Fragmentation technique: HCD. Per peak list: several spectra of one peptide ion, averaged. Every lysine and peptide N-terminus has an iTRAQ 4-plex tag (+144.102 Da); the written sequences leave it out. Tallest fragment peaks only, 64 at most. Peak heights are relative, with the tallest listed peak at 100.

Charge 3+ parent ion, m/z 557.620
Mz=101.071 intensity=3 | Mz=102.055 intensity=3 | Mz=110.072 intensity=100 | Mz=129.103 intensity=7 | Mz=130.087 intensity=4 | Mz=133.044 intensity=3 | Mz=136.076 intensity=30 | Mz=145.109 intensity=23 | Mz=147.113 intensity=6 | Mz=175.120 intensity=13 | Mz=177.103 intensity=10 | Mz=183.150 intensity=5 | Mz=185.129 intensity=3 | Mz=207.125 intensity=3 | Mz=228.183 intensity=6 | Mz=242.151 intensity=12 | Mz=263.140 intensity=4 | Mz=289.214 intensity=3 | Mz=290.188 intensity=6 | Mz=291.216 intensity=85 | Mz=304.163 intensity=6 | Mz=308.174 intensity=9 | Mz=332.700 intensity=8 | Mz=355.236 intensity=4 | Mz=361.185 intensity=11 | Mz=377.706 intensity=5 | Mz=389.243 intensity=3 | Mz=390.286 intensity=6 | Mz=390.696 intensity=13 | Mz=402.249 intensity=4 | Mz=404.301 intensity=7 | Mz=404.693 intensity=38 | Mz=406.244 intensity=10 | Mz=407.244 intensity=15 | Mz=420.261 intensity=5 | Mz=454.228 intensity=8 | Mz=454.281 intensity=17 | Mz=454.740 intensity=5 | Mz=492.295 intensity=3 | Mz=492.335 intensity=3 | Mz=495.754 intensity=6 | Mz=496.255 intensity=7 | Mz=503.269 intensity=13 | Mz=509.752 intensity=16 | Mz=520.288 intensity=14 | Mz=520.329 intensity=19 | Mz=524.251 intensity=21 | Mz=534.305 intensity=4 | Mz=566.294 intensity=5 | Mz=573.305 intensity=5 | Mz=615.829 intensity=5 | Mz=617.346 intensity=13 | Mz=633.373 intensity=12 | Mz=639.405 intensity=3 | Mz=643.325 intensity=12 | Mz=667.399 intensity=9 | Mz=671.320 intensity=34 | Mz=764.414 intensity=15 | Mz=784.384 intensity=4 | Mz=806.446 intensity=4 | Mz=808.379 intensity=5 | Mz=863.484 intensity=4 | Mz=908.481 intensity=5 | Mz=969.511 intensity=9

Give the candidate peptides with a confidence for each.
TDYFHVMLNDK - 0.99

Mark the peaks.
immonium H = 110.072; y1 = 291.216; b5 2+ = 404.693; b4 = 671.320; immonium Y = 136.076; whole tag = 145.109; b3 = 524.251; y5 = 764.414; y3 = 520.288; y4 = 633.373; a4 = 643.325; b2 = 361.185; y2 = 406.244; b6 2+ = 454.228; a3 = 496.255; b5 = 808.379; y6 = 863.484

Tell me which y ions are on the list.
y1, y2, y3, y4, y5 and y6.

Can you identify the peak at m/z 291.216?
You are looking at y1 at m/z 291.216, which corresponds to the last residue (K), charge 1+.

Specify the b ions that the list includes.
b2, b3, b4, b5 and b6.